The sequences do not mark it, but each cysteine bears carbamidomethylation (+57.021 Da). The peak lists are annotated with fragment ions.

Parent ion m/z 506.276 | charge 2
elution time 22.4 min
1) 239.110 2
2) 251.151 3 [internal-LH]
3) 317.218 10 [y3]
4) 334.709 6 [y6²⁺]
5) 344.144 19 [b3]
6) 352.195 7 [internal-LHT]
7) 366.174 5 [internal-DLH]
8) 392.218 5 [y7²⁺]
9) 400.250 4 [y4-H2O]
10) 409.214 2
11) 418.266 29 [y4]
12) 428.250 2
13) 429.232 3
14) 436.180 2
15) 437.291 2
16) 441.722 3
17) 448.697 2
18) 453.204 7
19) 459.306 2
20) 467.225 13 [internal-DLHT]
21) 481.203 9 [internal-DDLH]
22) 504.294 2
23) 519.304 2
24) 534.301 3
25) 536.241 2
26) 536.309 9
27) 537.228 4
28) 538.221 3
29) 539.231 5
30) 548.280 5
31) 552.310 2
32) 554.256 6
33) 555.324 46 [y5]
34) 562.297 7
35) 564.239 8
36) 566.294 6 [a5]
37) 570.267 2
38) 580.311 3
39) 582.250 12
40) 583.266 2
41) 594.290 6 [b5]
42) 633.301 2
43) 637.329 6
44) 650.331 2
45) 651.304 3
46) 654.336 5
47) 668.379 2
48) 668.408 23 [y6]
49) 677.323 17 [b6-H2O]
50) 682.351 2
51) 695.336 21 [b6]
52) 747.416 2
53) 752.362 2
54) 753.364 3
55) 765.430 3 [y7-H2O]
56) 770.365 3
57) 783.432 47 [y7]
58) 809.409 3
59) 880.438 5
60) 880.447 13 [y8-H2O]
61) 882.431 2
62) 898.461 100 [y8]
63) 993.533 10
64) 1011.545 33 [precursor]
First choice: IDDLHTLGK - firm, 99%
PTMs: none
Share of listed intensity explained: 73%
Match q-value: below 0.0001
Taxon: Caulobacter vibrioides
Neutral mass: 1010.537 Da
Order taken from the database: L7-K9

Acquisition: Biological source: Caulobacter vibrioides NA1000. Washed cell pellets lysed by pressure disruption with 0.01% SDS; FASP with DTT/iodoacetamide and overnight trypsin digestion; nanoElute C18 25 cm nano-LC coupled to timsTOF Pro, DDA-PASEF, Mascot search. Experimental condition: strain: NA1000; material: whole cells. The protein sample was treated with trypsin for digestion. Instrument for these spectra: timsTOF Pro.